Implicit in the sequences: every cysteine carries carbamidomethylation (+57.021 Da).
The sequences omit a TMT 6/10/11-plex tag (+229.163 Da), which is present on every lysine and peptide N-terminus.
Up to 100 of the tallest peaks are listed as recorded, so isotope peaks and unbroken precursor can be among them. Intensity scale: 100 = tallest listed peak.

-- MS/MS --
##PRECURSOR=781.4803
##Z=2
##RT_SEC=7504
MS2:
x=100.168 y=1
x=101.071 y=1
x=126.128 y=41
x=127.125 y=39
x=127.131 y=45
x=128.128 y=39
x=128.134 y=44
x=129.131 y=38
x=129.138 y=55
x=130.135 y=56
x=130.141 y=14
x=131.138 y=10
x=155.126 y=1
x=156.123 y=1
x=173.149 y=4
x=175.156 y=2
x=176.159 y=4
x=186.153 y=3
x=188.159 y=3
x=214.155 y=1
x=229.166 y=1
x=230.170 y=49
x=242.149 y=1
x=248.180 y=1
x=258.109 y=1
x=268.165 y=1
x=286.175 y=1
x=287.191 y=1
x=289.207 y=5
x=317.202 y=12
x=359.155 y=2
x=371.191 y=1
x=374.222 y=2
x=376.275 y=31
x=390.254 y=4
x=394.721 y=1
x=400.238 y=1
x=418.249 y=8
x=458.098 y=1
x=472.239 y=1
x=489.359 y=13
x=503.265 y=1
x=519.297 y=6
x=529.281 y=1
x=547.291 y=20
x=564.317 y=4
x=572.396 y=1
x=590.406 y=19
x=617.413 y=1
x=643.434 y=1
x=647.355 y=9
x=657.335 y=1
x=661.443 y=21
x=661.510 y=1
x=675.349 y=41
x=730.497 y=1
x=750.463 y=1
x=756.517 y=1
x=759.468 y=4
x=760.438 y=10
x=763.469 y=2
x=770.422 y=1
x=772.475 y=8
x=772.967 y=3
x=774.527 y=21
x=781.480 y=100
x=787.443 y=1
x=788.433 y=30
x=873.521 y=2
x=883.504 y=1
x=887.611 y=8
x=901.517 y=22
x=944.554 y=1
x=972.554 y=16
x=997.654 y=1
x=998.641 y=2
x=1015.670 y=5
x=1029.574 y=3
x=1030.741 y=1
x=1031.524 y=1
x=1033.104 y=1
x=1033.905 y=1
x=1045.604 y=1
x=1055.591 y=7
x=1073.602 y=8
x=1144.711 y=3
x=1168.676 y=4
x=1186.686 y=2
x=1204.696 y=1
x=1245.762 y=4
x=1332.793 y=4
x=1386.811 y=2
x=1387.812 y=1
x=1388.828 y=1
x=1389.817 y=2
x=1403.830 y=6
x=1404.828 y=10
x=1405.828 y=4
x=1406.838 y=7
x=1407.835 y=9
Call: STEQILATLK (firm)
Modifications: only the fixed ones
Precursor mass error: -2.1 ppm
Intensity explained: 90%
Cleavages seen: 9 of 9
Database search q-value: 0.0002
Protein match: Pre-mRNA-processing factor 19 (Prpf19, Q99KP6)
Position in protein: 252-261
Protein's organism: Mus musculus
Measured neutral mass: 1560.946 Da
Stretches of unproven order: none
Peak labels: precursor^2 = 781.480; tag reporter = 130.135; tag reporter = 129.138; whole tag = 230.170; tag reporter = 127.131; tag reporter = 128.134; b4 = 675.349; tag reporter = 126.128; tag reporter = 127.125; tag reporter = 128.128; tag reporter = 129.131; y1 = 376.275; b5 = 788.433; b6 = 901.517; y4 = 661.443; y5 = 774.527; b3 = 547.291; y3 = 590.406; b7 = 972.554; tag reporter = 130.141; y2 = 489.359; b1 = 317.202; tag reporter = 131.138; a5 = 760.438; a4 = 647.355; b2 = 418.249; b8 = 1073.602; y6 = 887.611; precursor-18^2 = 772.475; b8-18 = 1055.591; a3 = 519.297; y7 = 1015.670; a1 = 289.207; b9-18 = 1168.676; a2 = 390.254; y9 = 1245.762; y8 = 1144.711; precursor-17^2 = 772.967; a6 = 873.521; internal-TEQ = 359.155; y7-17 = 998.641; b9 = 1186.686; a8 = 1045.604; b2-18 = 400.238; y4-18 = 643.434; imm(Q) = 101.071; b3-18 = 529.281; y3-18 = 572.396; y5-18 = 756.517; internal-QI = 242.149; internal-LAT = 286.175; b5-18 = 770.422; a7 = 944.554; internal-EQ = 258.109; internal-LAT-18 = 268.165; internal-QI-28 = 214.155; internal-TEQI = 472.239; b4-18 = 657.335; y7-18 = 997.654; b6-18 = 883.504; internal-EQI = 371.191

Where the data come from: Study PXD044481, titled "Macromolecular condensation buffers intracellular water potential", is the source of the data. Derived from Mus musculus. Peptides were generated by digestion with trypsin. The instrument was Q Exactive, and the fragmentation method was HCD.